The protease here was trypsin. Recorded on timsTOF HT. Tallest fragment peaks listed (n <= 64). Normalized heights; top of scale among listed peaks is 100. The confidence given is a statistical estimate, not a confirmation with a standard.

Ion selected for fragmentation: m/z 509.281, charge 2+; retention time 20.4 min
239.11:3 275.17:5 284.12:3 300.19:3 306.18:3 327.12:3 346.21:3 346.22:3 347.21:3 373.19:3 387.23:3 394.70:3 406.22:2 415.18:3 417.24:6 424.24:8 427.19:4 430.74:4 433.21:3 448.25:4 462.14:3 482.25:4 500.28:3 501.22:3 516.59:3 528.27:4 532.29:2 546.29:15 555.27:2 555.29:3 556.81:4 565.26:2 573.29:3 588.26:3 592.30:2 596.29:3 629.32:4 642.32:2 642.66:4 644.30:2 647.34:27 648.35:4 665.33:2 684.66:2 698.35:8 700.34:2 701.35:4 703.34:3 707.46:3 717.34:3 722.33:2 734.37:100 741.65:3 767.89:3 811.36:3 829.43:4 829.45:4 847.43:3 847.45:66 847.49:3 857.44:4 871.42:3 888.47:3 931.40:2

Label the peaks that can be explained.
| m/z | ion |
|---|---|
| 734.37 | y7 |
| 847.45 | y8 |
| 647.34 | y6 |
| 546.29 | y5 |
| 424.24 | y8++ |
| 417.24 | y4 |
| 275.17 | y2 |
| 629.32 | y6-H2O |
| 829.43 | y8-H2O |
| 528.27 | y5-H2O |
| 500.28 | precursor-H2O++ |
| 346.21 | y3 |
| 717.34 | y7-NH3 |

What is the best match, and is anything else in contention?
  AVISTEAAQK, 99%

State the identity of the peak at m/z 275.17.
It is y2 at m/z 275.17: the last 2 residues (QK), charge 1+.

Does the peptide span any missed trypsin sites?
Missed sites: 0.

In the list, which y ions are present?
y2, y3, y4, y5, y6, y7 and y8.

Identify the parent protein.
Large ribosomal subunit protein uL4 (rpl4, A0ABY6HSE1), residues 39 to 48.